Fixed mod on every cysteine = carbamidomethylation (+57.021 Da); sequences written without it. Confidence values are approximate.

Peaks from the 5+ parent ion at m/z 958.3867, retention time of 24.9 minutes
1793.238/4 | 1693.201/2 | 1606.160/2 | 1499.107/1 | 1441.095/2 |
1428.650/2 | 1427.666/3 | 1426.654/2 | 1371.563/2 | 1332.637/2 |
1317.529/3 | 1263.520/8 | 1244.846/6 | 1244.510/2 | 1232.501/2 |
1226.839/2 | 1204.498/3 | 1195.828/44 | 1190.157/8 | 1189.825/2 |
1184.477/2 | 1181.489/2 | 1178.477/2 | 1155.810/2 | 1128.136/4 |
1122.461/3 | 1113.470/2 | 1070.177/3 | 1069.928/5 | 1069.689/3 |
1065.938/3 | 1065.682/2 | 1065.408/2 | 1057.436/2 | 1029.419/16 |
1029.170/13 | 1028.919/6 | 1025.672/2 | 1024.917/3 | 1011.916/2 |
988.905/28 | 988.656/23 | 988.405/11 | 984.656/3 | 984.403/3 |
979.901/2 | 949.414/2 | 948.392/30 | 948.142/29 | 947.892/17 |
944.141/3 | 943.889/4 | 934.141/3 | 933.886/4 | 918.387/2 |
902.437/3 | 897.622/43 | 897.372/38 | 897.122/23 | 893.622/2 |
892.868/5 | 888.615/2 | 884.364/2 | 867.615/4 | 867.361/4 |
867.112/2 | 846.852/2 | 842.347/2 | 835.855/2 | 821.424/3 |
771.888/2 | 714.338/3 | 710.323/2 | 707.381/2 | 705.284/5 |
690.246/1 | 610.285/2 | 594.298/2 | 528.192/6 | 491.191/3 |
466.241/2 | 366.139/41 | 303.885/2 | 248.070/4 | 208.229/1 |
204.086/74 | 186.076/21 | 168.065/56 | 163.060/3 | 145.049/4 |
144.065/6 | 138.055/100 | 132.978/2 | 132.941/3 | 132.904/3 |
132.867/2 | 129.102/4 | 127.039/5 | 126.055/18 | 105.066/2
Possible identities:
1. SCKDVDECALGTHN[+1403.5073]CSEAETCHNIQGSFR isolated at M+2	0.90
Theoretical neutral mass: 4784.8940 Da
Matched intensity: 80%
Bonds covered: 10 of 28
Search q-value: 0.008
Protein's organism: Homo sapiens
Observed mass: 4786.897 Da (M+2 peak)
Annotation:
- 138.055: ox HexNAc fragment
- 144.065: ox HexNAc fragment
- 168.065: ox HexNAc-2H2O
- 186.076: ox HexNAc-H2O
- 204.086: ox HexNAc
- 248.070: b2+
- 366.139: ox HexHexNAc
- 466.241: y4+
- 491.191: b4+
- 528.192: ox Hex2HexNAc
- 594.298: y5+
- 610.285: y10++
- 705.284: b6+
- 707.381: y6+
- 710.323: y12++
- 821.424: y7+
- 897.122: Y1++++
- 897.372: Y1++++ 13C
- 897.622: Y1++++ 13C2
- 947.892: Y2++++
- 948.142: Y2++++ 13C
- 948.392: Y2++++ 13C2
- 984.403: Y2+Fuc++++
- 984.656: Y2+Fuc++++ 13C
- 988.405: Y3++++
- 988.656: Y3++++ 13C
- 988.905: Y3++++ 13C2
- 1028.919: Y4++++
- 1029.170: Y4++++ 13C
- 1029.419: Y4++++ 13C2
- 1065.938: y18-NH3++
- 1128.136: Y0+++
- 1178.477: b10+
- 1195.828: Y1+++
- 1244.510: Y1+Fuc+++
- 1244.846: Y1+Fuc+++ 13C
- 1263.520: Y2+++
- 1317.529: Y3+++
- 1371.563: Y4+++
- 1793.238: Y1++

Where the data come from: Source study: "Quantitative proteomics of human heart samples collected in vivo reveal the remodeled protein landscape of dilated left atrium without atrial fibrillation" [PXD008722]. Organism(s): Homo sapiens. Sample details: material: right atrium biopsy; clinical group: mitral valve regurgitation; fraction: 8. The peptides result from digestion with trypsin. These are HCD spectra acquired on Q Exactive.